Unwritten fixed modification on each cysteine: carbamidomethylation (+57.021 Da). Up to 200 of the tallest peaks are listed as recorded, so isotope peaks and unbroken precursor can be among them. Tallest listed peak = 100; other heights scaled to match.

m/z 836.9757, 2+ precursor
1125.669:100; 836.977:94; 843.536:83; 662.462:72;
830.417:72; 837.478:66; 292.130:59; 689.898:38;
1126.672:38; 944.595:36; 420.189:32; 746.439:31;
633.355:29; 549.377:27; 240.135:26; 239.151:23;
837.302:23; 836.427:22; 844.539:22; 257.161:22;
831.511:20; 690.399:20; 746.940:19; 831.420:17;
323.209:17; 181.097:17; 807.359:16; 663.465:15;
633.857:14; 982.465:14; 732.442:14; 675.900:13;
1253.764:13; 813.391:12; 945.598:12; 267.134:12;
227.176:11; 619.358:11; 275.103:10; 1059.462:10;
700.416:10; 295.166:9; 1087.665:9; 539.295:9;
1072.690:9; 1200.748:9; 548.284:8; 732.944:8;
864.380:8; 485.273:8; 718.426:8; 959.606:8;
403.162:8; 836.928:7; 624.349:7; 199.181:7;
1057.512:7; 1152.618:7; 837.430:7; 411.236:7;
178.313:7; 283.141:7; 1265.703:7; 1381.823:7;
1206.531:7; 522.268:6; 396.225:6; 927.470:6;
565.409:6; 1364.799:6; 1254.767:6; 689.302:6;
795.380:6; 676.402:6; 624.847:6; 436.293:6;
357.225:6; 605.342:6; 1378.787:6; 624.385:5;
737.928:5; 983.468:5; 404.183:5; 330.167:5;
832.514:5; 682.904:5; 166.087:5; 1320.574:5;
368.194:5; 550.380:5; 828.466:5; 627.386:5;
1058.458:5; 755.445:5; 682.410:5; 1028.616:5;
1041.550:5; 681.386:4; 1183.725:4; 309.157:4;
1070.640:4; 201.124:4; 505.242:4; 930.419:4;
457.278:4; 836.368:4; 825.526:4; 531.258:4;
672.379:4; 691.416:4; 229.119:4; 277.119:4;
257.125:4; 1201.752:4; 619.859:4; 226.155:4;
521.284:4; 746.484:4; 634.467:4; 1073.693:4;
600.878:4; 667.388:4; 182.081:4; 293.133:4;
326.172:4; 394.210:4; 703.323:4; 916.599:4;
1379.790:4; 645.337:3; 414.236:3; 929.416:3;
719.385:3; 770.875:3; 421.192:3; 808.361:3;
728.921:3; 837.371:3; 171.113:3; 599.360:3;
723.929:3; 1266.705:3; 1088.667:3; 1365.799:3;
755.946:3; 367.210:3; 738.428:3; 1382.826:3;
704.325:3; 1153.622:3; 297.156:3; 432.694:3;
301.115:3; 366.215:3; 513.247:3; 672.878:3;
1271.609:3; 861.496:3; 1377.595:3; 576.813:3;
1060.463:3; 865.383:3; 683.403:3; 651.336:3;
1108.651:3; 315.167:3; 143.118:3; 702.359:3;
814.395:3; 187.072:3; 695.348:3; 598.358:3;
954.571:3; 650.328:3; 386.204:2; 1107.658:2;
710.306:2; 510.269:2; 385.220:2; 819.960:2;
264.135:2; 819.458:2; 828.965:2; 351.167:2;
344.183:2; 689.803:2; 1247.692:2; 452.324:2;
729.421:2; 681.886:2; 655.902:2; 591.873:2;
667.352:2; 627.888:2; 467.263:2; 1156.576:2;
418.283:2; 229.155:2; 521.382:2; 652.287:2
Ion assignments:
y(10) 1125.669
p^2+ 836.977
y(7) 843.536
int(PPKLLI) 662.462
b(7) 830.417
b(2) 292.130
b(12)^2+ 689.898
y(10) iso1 1126.672
b(3) 420.189
b(13)^2+ 746.439
b(11)^2+ 633.355
int(PPKLL) 549.377
y(7) iso1 844.539
int(QK) 257.161
b(12)^2+ iso1 690.399
b(13)^2+ iso1 746.940
b(7) iso1 831.420
int(PPK) 323.209
int(PPKLLI) iso1 663.465
b(11)^2+ iso1 633.857
y(11) 1253.764
b(7)-17 813.391
int(LL) 227.176
b(2)-17 275.103
y(2) 295.166
b(4) 548.284
b(3)-17 403.162
b(11)-18^2+ 624.349
int(LL-28) 199.181
b(10) 1152.618
int(QKPG) 411.236
int(PGQ) 283.141
b(11) 1265.703
y(12) 1381.823
b(8) 927.470
int(PKLLI) 565.409
y(12)-17 1364.799
y(11) iso1 1254.767
b(11)-18^2+ iso1 624.847
int(PPKL) 436.293
int(PGQPPK) 605.342
b(12) 1378.787
b(13)-17^2+ 737.928
y(12)-17^2+ 682.904
int(PPKLL) iso1 550.380
p-17^2+ 828.466
y(11)^2+ 627.386
y(13)^2+ 755.445
y(9) 1028.616
b(12)-17^2+ 681.386
b(4)-17 531.258
y(12)^2+ 691.416
int(QQ) 257.125
int(KP) 226.155
y(6) 746.484
y(1) 182.081
b(2) iso1 293.133
b(12) iso1 1379.790
b(5) 645.337
b(3) iso1 421.192
b(11) iso1 1266.705
y(12)-17 iso1 1365.799
y(13)^2+ iso1 755.946
b(13)-17^2+ iso1 738.428
y(12) iso1 1382.826
b(10) iso1 1153.622
b(10)^2+ 576.813
y(12)-17^2+ iso1 683.403
y(10)-17 1108.651
b(6) 702.359
b(7)-17 iso1 814.395
y(8)-17 954.571
int(QQK) 385.220
a(2) 264.135
p-17^2+ iso1 828.965
b(11)-18 1247.692
int(PKLL) 452.324
b(12)-17^2+ iso1 681.886
y(11)^2+ iso1 627.888
Proposed peptides:
- YQQKPGQPPKLLIY [99%]
Elemental formula: C80H125N19O20 | Calculated monoisotopic mass: 1671.9348 Da | Precursor error: +1.2 ppm | Bonds covered: 12 of 13 | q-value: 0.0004

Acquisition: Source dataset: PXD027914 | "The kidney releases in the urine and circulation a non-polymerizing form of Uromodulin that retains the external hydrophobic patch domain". The sample was prepared from Homo sapiens. Conditions of this sample: method: Orbitrap Fusion Lumos, chymotrypsin digest, EThcD. Cleaved with chymotrypsin. For these spectra the fragmentation method was HCD.